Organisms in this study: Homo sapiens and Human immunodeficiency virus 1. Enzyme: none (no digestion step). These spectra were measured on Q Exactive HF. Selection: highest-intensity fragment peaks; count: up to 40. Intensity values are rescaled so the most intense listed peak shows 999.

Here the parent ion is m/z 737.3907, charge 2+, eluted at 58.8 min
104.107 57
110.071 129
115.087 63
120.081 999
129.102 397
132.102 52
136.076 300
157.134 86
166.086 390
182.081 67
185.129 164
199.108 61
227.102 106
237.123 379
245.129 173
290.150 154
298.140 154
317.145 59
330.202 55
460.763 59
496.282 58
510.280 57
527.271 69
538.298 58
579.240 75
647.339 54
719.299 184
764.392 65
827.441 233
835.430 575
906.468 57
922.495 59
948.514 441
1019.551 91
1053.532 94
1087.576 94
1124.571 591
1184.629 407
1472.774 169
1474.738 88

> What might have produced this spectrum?
AAFPPSKQPEAIAF (99%)

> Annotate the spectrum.
120.081 = Imm-F, 1124.571 = b11, 1184.629 = y11, 166.086 = y1, 237.123 = y2, 827.441 = b8, 245.129 = int. FP, 185.129 = int. AI, 290.150 = b3, 298.140 = int. PEA, 227.102 = int. PE, 1053.532 = b10, 1087.576 = y10, 157.134 = int. AI-CO, 527.271 = b10++, 115.087 = a2, 199.108 = int. PE-CO, 538.298 = int. PPSKQ, 647.339 = y6